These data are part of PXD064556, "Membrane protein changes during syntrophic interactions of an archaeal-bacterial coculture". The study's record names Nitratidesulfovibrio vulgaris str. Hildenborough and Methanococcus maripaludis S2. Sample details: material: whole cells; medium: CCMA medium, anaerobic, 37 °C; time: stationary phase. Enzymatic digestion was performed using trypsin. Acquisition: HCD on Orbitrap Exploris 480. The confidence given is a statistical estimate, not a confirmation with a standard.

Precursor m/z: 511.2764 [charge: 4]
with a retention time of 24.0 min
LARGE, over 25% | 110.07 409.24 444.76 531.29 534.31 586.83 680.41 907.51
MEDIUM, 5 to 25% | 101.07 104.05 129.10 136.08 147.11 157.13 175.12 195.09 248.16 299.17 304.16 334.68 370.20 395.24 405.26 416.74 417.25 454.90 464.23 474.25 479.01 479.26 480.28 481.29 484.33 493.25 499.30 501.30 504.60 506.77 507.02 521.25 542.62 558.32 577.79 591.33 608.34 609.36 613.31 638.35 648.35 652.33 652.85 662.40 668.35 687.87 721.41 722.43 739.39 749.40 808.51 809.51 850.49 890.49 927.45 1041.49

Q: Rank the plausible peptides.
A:
1. ELRPLAHAINGMAHNIER (99%)

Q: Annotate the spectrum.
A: 104.05 imm(M); 110.07 imm(H); 175.12 y1; 299.17 internal AIN; 304.16 y2; 334.68 y5++; 370.20 y6++; 409.24 b7++; 417.25 y3; 444.76 b8++; 454.90 y12+++; 464.23 y8++; 479.01 y17++++; 479.26 b4-NH3; 501.30 b9++; 504.60 b14+++; 506.77 prec-H2O++++; 507.02 prec-NH3++++; 521.25 y9++; 531.29 y4; 542.62 b15+++; 558.32 b10++; 577.79 y10++; 586.83 b11++; 613.31 y11++; 638.35 y17+++; 662.40 b6-H2O; 668.35 y5; 680.41 b6; 687.87 b13++; 739.39 y6; 927.45 y8; 1041.49 y9